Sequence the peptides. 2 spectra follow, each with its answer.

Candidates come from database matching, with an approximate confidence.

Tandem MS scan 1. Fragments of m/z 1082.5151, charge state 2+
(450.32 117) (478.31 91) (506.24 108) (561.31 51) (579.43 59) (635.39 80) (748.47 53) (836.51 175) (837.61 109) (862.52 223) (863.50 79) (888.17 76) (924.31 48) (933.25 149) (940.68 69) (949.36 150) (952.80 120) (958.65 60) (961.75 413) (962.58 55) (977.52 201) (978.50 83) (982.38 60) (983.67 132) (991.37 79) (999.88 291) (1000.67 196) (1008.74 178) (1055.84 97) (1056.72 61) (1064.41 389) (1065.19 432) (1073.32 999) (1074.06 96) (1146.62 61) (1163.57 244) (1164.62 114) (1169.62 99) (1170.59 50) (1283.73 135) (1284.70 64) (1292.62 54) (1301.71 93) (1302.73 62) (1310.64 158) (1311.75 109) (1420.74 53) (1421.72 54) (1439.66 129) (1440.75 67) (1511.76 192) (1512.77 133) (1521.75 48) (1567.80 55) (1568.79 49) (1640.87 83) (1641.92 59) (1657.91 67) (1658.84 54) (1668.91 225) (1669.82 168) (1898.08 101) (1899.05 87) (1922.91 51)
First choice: QLGPVTQEFWDNLEKETE as its M+1 isotope [almost certain]
PTMs: none | Chemical formula: C96H143N23O34 | Explained intensity: 65% | Cleavages seen: 13 of 17 | Taxon: Homo sapiens
Peaks accounted for: b5-NH3 at 478.31, y4 at 506.24, b6-NH3 at 579.43, y5 at 635.39, y6 at 748.47, b8-NH3 at 836.51, b8-NH3 iso1 at 837.61, y7 at 862.52, y7 iso1 at 863.50, y15++ at 933.25, y16++ at 961.75, y8 at 977.52, y8 iso1 at 978.50, b17++ at 1008.74, parent-H2O++ at 1073.32, y9-NH3 at 1146.62, y9 at 1163.57, y9 iso1 at 1164.62, b10-NH3 at 1169.62, b10-NH3 iso1 at 1170.59, b11-H2O at 1283.73, y10-H2O at 1292.62, b11 at 1301.71, b11 iso1 at 1302.73, y10 at 1310.64, y10 iso1 at 1311.75, y11-H2O at 1421.72, y11 at 1439.66, y11 iso1 at 1440.75, b13-NH3 at 1511.76, b13-NH3 iso1 at 1512.77, y12 at 1567.80, y12 iso1 at 1568.79, b14-NH3 at 1640.87, b14-NH3 iso1 at 1641.92, b14 at 1657.91, b14 iso1 at 1658.84, y13 at 1668.91, y13 iso1 at 1669.82

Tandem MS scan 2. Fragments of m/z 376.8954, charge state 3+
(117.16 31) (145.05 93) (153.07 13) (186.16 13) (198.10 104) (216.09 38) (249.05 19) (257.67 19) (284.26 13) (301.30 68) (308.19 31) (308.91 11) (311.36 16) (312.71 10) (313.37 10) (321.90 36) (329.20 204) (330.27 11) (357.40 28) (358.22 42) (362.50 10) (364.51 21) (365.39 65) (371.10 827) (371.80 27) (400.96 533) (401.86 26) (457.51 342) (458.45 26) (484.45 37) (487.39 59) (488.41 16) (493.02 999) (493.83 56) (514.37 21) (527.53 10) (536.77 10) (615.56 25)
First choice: GSALGKQLNLK [almost certain]
PTMs: none | Chemical formula: C49H89N15O15 | Mass error: -1.7 ppm | Explained intensity: 86% | Cleavages seen: 5 of 10 | Taxon: Homo sapiens
Peaks accounted for: a2 at 117.16, b2 at 145.05, b3-H2O at 198.10, b3 at 216.09, y5++ at 308.19, b7++ at 321.90, b4 at 329.20, parent-H2O+++ at 371.10, y7++ at 400.96, y8++ at 457.51, y4 at 487.39, y4 iso1 at 488.41, y9++ at 493.02, b6 at 514.37, y5 at 615.56

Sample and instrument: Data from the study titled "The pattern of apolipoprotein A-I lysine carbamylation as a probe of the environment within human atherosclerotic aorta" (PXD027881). organism=Homo sapiens. Proteolysis was carried out with Glu-C. The spectra come from Orbitrap Fusion Lumos, and fragmentation was by CID. Fragments were measured at unit resolution, so match them within 0.5 m/z.